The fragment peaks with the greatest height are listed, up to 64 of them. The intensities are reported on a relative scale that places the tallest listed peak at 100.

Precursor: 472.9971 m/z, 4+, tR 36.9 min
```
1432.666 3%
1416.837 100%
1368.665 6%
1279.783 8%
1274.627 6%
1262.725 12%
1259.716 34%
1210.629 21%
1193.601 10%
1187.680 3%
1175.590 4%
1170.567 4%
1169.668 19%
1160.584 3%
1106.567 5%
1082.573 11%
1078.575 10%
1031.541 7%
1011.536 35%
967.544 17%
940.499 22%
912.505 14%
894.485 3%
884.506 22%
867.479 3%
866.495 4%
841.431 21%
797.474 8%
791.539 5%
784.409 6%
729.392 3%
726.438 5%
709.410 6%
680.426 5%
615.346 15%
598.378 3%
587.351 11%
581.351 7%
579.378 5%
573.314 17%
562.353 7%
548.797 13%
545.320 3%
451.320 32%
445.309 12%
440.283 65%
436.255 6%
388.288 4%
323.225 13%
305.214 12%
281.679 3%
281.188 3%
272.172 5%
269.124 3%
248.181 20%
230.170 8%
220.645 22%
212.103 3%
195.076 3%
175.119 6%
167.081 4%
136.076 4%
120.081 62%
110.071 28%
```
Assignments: 175.119 y(1), 272.172 y(2), 598.378 y(5), 726.438 y(6), 797.474 y(7), 884.506 y(8), 1031.541 y(9), 1160.584 y(10), 1274.627 y(11), 615.346 b(2), 729.392 b(3), 581.351 y(5)-NH3, 709.410 y(6)-NH3, 866.495 y(8)-H2O, 867.479 y(8)-NH3, 967.544 y(9)-CH4SO, 1210.629 y(11)-CH4SO, 440.283 a(1), 587.351 a(2), 120.081 immonium F, 136.076 immonium Y, 305.214 whole tag
What it could be: {"(+304.21)-YFNEM(+15.99)SAQGLRPR": 0.99}
Modifications: a TMTpro tag on the N-terminus and oxidation on M5
Theoretical neutral mass: 1887.9586 Da
Share of listed intensity explained: 35%
Bond coverage: 9 of 12
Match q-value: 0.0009
Measured neutral mass: 1887.959 Da

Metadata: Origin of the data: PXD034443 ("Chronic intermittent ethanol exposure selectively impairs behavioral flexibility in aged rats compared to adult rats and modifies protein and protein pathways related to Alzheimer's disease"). Sample source (organism): Rattus norvegicus. Recorded for this sample: material: hippocampus; time: young adult (8 weeks old at start); tmt mix: ethanol gavage and water gavage rats; fraction: 8. Protease: trypsin. MS used: Q Exactive HF.